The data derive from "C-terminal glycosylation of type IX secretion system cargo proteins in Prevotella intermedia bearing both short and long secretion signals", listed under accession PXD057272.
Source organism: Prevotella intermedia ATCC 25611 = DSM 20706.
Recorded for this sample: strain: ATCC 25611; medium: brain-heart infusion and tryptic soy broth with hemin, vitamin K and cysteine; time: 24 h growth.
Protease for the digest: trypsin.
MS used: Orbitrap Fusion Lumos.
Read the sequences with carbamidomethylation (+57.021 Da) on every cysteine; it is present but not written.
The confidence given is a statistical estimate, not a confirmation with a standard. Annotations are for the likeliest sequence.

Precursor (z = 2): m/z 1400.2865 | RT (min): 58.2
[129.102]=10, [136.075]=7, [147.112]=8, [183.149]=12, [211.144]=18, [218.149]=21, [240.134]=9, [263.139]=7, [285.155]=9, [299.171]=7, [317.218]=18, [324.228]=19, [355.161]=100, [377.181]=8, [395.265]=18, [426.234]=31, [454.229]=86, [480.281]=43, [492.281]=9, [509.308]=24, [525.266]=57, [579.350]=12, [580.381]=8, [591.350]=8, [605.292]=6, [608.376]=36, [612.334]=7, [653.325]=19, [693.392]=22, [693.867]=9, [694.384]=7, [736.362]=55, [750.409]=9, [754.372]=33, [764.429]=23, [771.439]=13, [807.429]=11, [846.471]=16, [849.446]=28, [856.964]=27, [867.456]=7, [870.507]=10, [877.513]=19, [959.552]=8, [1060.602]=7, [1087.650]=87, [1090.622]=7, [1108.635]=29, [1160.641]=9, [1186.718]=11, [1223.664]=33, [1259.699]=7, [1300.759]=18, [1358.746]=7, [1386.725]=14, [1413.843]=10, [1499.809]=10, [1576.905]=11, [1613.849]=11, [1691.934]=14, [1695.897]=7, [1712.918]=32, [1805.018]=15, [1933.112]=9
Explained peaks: 147.112 [y1+], 218.149 [y2+], 317.218 [y3+], 480.281 [y4+], 579.350 [y5+], 693.392 [y6+], 764.429 [y7+], 877.513 [y8+], 1087.650 [y10+], 1186.718 [y11+], 1300.759 [y12+], 1413.843 [y13+], 1576.905 [y14+], 1691.934 [y15+], 846.471 [y15++], 1805.018 [y16+], 1933.112 [y17+], 240.134 [b3+], 355.161 [b4+], 454.229 [b5+], 525.266 [b6+], 653.325 [b7+], 754.372 [b8+], 867.456 [b9+], 1108.635 [b11+], 1223.664 [b12+], 1386.725 [b13+], 693.867 [b13++], 1499.809 [b14+], 750.409 [b14++], 1613.849 [b15+], 807.429 [b15++], 1712.918 [b16+], 856.964 [b16++], 1160.641 [b22++], 129.102 [y1-H2O+], 736.362 [b8-H2O+], 849.446 [b9-H2O+], 1090.622 [b11-H2O+], 1695.897 [b16-NH3+], 426.234 [a5+], 183.149 [int(PI-CO)], 211.144 [int(PI)], 263.139 [int(VY)], 285.155 [int(ANV)], 299.171 [int(VAQ)], 324.228 [int(PIL)], 377.181 [int(NVY)], 395.265 [int(PILA)], 509.308 [int(PILAN)], 608.376 [int(PILANV)], 136.075 [imm Y]
Likeliest peptide: [+26.0157]-GGVDVAQTLKLDYINVPILANVYVAK
Certainty: very likely, 90%
Not ruled out: none close
Precursor mass error: +0.1 ppm; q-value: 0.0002; Observed mass: 2798.558 Da; Stretches of unproven order: G1-V3, P17-I18